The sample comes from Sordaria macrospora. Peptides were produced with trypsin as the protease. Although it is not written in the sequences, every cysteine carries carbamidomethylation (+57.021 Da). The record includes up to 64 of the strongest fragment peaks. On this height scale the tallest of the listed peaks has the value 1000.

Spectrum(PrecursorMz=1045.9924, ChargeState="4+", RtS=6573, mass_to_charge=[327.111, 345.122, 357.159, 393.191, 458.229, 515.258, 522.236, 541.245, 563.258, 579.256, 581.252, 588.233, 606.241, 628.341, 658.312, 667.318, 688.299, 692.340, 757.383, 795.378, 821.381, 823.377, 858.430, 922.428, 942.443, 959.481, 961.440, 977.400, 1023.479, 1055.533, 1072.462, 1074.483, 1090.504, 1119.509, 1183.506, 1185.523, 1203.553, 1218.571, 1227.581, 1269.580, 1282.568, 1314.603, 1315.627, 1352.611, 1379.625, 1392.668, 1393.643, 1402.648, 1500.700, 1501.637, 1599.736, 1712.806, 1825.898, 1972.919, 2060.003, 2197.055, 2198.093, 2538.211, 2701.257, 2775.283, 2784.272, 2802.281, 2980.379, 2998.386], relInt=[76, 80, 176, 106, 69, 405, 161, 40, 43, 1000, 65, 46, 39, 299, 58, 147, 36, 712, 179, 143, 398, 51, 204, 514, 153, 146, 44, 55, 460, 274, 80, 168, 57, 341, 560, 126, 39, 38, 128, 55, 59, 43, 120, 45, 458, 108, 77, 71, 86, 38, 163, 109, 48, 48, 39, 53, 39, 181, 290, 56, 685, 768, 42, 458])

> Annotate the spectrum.
y3 +M[Oxidation]AR = 393.191, y4 +E = 522.236, y5 +G = 579.256, y6 +L = 692.340, y7 +E = 821.381, y8 +T = 922.428, y9 +T = 1023.479, y10 +C = 1183.506, y11 +V = 1282.568, y12 +P = 1379.625, b6 = 667.318, b7 +Q = 795.378, b8 +F = 942.443, b9 +I = 1055.533, b11 +GD = 1227.581, b12 +S = 1314.603, b13 +W = 1500.700, b14 +V = 1599.736, b16 +IL = 1825.898, b18 +FS = 2060.003, b19 +H = 2197.055, b22 +PED = 2538.211, b23 +Y = 2701.257, b24 +T = 2802.281, b26 +PV = 2998.386, y5-64 = 515.258, y6-64 = 628.341, y7-64 = 757.383, y8-64 = 858.430, y9-64 = 959.481, y10-64 = 1119.509, y11-64 = 1218.571, y12-64 = 1315.627, b24-18 = 2784.272, b24-18^2 = 1392.668, b26-18 = 2980.379, internal PVC = 357.159, internal PEDYT = 606.241, internal PVCTTE = 688.299

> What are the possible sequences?
1. GPIDFHQFIGDSWVILFSHPEDYTPVCTTELGEM[Oxidation]AR | very strong, 99%

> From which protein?
Thioredoxin domain-containing protein (SMACR_07435, A0A8S8ZLW2), residues 26 to 61.